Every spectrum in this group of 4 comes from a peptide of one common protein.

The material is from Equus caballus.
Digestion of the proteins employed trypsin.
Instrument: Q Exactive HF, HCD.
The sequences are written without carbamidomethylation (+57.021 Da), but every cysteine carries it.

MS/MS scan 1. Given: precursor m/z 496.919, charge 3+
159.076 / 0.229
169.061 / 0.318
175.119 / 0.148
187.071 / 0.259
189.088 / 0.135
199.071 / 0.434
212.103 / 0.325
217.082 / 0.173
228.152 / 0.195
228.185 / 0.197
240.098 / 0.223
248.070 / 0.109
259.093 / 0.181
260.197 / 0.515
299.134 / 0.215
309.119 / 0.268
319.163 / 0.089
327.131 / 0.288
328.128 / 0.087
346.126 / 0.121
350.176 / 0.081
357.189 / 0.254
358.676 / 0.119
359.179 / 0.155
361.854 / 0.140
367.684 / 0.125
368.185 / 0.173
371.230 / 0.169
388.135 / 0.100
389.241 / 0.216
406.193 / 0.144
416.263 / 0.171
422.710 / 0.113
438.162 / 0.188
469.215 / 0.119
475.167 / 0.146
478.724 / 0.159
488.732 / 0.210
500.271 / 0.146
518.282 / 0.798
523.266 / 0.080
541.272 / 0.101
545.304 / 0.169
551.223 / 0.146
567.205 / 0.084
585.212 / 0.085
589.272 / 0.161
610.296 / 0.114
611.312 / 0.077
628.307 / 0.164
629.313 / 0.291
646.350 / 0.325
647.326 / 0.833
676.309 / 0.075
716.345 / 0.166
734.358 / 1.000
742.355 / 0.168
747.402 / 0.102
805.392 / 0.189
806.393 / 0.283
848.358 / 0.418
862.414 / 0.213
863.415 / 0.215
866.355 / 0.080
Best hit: RAEPSSNTTEQIR
Match confidence: secure
Fragment matches:
m/z 175.119: y1
m/z 357.189: b3
m/z 416.263: y3
m/z 422.710: y7-NH3^2
m/z 523.266: b5-H2O
m/z 541.272: b5
m/z 545.304: y4
m/z 610.296: b6-H2O
m/z 628.307: b6
m/z 646.350: y5
m/z 742.355: b7
m/z 747.402: y6

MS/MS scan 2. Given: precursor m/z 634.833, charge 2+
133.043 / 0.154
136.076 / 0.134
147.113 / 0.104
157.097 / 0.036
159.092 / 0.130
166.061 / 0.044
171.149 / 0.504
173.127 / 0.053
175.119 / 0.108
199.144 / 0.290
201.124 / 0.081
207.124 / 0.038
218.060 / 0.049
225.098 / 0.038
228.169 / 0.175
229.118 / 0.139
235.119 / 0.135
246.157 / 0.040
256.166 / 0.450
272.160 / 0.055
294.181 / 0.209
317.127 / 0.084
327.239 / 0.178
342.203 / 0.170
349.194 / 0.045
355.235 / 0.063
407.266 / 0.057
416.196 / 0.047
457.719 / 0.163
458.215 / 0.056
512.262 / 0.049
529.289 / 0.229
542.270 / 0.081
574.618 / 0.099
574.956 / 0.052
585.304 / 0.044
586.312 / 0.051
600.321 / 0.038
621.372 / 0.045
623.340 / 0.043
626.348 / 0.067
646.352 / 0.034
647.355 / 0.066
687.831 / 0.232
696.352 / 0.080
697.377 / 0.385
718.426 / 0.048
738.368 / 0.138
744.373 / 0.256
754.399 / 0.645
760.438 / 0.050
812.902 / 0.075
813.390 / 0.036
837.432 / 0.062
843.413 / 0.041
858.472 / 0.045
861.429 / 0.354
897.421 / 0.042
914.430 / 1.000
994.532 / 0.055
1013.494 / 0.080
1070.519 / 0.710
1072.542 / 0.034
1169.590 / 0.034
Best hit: VVGVCGPAPWAR
Match confidence: secure
Fragment matches:
m/z 133.043: imm(C(cam))
m/z 157.097: internal VG
m/z 159.092: imm(W)
m/z 171.149: a2
m/z 175.119: y1
m/z 199.144: b2
m/z 218.060: internal CG
m/z 228.169: a3
m/z 246.157: y2
m/z 256.166: b3
m/z 317.127: internal GVC
m/z 327.239: a4
m/z 349.194: y6^2
m/z 355.235: b4
m/z 416.196: internal VGVC
m/z 457.719: y8^2
m/z 512.262: y4-NH3
m/z 529.289: y4
m/z 585.304: y11^2
m/z 600.321: y5
m/z 697.377: y6
m/z 754.399: y7
m/z 837.432: b9
m/z 914.430: y8
m/z 1013.494: y9
m/z 1070.519: y10
m/z 1169.590: y11

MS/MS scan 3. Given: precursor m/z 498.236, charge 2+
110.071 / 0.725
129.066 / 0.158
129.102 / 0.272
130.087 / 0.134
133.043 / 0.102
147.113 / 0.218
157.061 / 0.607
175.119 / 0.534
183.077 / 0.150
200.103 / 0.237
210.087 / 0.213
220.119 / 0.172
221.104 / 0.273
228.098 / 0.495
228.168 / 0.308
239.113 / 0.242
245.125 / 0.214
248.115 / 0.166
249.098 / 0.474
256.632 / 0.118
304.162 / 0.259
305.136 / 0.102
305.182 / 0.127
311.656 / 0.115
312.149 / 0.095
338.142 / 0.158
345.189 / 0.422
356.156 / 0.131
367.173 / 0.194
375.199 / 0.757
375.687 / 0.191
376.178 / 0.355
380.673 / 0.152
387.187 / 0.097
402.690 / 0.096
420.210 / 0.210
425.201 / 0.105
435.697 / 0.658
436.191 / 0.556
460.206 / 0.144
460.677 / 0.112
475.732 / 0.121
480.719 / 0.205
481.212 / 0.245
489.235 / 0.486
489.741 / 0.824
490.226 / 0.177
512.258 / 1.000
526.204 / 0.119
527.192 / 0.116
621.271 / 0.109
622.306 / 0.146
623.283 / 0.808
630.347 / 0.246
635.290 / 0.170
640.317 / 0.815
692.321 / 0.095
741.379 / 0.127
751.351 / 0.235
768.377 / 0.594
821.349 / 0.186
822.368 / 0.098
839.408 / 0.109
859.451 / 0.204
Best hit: [Formyl]-QAQQHAER
Match confidence: probable
Fragment matches:
m/z 110.071: imm(H)
m/z 129.066: a1
m/z 157.061: b1
m/z 175.119: y1
m/z 200.103: a2
m/z 210.087: b2-H2O
m/z 228.098: b2
m/z 256.632: y4^2
m/z 304.162: y2
m/z 311.656: y5-H2O^2
m/z 312.149: y5-NH3^2
m/z 338.142: b3-H2O
m/z 356.156: b3
m/z 375.199: y3
m/z 375.687: y6-H2O^2
m/z 376.178: y6-NH3^2
m/z 420.210: y7^2
m/z 489.235: precursor-H2O^2
m/z 512.258: y4
m/z 621.271: b5
m/z 622.306: y5-H2O
m/z 640.317: y5
m/z 751.351: y6-NH3
m/z 768.377: y6
m/z 821.349: b7
m/z 839.408: y7

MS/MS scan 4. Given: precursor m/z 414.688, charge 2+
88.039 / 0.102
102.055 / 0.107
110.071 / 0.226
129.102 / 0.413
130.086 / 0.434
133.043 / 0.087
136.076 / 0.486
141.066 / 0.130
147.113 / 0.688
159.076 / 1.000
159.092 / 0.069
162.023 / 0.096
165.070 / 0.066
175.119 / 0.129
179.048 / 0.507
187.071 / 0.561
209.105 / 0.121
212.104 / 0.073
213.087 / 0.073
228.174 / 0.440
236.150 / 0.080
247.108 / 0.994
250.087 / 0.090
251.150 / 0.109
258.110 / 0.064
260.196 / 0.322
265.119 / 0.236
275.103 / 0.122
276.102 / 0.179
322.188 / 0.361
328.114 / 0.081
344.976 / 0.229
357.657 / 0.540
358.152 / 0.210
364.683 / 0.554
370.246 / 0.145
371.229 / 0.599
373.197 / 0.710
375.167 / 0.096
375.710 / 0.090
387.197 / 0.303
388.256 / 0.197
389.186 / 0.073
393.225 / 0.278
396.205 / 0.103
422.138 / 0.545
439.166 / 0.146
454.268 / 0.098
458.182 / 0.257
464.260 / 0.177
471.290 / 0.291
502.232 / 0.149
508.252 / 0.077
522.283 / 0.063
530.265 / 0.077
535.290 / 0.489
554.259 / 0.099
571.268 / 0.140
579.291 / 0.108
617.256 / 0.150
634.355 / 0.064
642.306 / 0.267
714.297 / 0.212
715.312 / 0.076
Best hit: DAALHAAC
Match confidence: secure
Fragment matches:
m/z 88.039: a1
m/z 110.071: imm(H)
m/z 133.043: imm(C(cam))
m/z 159.076: a2
m/z 179.048: y1
m/z 187.071: b2
m/z 250.087: y2
m/z 258.110: b3
m/z 322.188: internal ALH
m/z 393.225: internal AALH
m/z 458.182: y4
m/z 508.252: b5
m/z 571.268: y5
m/z 579.291: b6
m/z 642.306: y6

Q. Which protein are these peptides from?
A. Superoxide dismutase [Cu-Zn] (SOD3, A0A9L0SUY6).

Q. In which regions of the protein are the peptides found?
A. RAEPSSNTTEQIR (76-88), DAALHAAC (112-119), VVGVCGPAPWAR (265-276), QAQQHAER (277-284).

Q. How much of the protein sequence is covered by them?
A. 41 out of 296 residues (14%).